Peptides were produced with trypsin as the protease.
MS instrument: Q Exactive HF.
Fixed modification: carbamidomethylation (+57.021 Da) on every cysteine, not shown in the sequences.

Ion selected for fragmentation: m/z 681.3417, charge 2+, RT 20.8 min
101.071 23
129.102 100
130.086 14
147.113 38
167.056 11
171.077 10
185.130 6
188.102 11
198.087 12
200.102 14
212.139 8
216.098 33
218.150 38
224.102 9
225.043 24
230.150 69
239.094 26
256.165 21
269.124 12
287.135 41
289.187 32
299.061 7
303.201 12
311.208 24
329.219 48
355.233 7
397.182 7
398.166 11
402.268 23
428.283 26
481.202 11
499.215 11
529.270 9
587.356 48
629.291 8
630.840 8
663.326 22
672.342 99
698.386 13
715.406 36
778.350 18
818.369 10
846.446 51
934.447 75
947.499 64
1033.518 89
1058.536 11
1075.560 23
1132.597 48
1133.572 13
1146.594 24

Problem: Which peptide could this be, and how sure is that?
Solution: QSAQTMQGQLAAK 90%

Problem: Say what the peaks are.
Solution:
ion	m/z
y1	147.11
y2	218.15
y3	289.19
y4	402.27
y6	587.36
y7	715.41
y8	846.45
y9	947.50
y10	1075.56
y11	1146.59
b2	216.10
b3	287.14
y1-H2O	129.10
y1-NH3	130.09
y7-NH3	698.39
y10-NH3	1058.54
b2-H2O	198.09
b3-H2O	269.12
b4-H2O	397.18
b4-NH3	398.17
b5-NH3	499.22
a1	101.07
a2	188.10
parent-H2O++	672.34
internal LA	185.13
internal AQ	200.10
internal LAA	256.17

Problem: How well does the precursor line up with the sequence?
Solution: The calculated value is m/z 681.3457, and the resulting error is -5.9 ppm.

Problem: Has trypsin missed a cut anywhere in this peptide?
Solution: Count: 0.

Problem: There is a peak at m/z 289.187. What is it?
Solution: m/z 289.187 corresponds to y3, i.e. the last 3 residues (AAK), charge 1+.